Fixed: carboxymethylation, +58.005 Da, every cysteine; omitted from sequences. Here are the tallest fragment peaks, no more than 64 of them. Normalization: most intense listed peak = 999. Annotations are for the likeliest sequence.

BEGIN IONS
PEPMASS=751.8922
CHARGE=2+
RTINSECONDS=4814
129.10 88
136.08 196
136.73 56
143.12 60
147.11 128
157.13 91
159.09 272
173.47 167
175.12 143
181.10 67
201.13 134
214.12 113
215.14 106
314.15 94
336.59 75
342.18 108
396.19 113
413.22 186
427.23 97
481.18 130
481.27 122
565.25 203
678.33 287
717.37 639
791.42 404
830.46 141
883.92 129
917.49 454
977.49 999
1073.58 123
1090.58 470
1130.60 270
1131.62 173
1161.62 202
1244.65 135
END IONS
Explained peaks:
* 175.12 = y1 +R
* 565.25 = y5
* 678.33 = y6 +L
* 791.42 = y7 +L
* 977.49 = y8 +W
* 1090.58 = y9 +I
* 1161.62 = y10 +A
* 214.12 = b2 +VN
* 342.18 = b3 +Q
* 413.22 = b4 +A
* 396.19 = b4-NH3
* 314.15 = int(NQA)
* 427.23 = int(NQAI)
* 159.09 = Imm-W
Sequences that fit:
1. VNQAIWLLCTGAR | 99%
Modified residues: only the fixed ones
Molecular formula: C66H107N19O19S
Matched intensity: 51%
Bonds covered: 8 of 12
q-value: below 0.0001
Protein match: Small ribosomal subunit protein uS7 (Rps5, P97461)
Protein positions: 147-159
Species: Mus musculus
Measured neutral mass: 1501.770 Da
Order not fixed by the main ion series: V1-N2, C9-A12

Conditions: Organism of origin: Mus musculus. Sample details: material: CD4+ T cells. The sample was digested using trypsin. Data acquired on Orbitrap Fusion.